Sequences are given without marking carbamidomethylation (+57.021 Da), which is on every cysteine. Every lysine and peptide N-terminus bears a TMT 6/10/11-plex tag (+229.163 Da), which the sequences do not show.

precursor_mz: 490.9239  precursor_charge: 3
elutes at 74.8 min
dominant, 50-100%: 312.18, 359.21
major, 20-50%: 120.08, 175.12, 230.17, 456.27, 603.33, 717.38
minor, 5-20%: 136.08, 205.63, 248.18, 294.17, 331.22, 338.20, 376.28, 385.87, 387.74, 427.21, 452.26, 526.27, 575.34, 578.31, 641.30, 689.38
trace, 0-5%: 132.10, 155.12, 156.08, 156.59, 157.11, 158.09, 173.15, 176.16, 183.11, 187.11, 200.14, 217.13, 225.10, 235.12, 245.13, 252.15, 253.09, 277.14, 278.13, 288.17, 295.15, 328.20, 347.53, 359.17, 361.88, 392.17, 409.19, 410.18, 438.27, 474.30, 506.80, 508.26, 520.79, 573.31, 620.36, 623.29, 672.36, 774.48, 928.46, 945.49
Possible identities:
1. EPFNIDVDHR	near certain, 99%
Mods: only the fixed ones | Elemental formula: C62[13C]4H100N17[15N]O20 | Precursor mass error: +2.2 ppm | Bond coverage: 9 of 9 | Source protein: Contactin-associated protein-like 2 (Cntnap2, Q9CPW0) | Protein's organism: Mus musculus | Neutral mass: 1469.750 Da | Stretches of unproven order: none
Fragment ions:
* 120.08 = Imm-F
* 156.59 = y2^2
* 157.11 = y1-H2O
* 158.09 = y1-NH3
* 175.12 = y1
* 217.13 = int PF-CO
* 225.10 = int DH-CO
* 230.17 = cleaved tag
* 245.13 = int PF
* 253.09 = int DH
* 294.17 = y2-H2O
* 295.15 = y2-NH3
* 312.18 = y2
* 331.22 = a1
* 359.17 = int PFN
* 359.21 = b1
* 409.19 = y3-H2O
* 410.18 = y3-NH3
* 427.21 = y3
* 456.27 = b2
* 508.26 = y4-H2O
* 526.27 = y4
* 575.34 = a3
* 603.33 = b3
* 623.29 = y5-H2O
* 641.30 = y5
* 689.38 = a4
* 717.38 = b4
* 928.46 = b6-NH3
* 945.49 = b6

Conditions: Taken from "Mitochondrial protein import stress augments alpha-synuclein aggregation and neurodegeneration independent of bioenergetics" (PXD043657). This one is from Mus musculus. Recorded for this sample: material: spinal cord, Triton X-100 insoluble fraction; extract: 0.5% Triton X-100 insoluble fraction. Protein digestion was performed with trypsin. The instrument in this experiment was Orbitrap Fusion Lumos.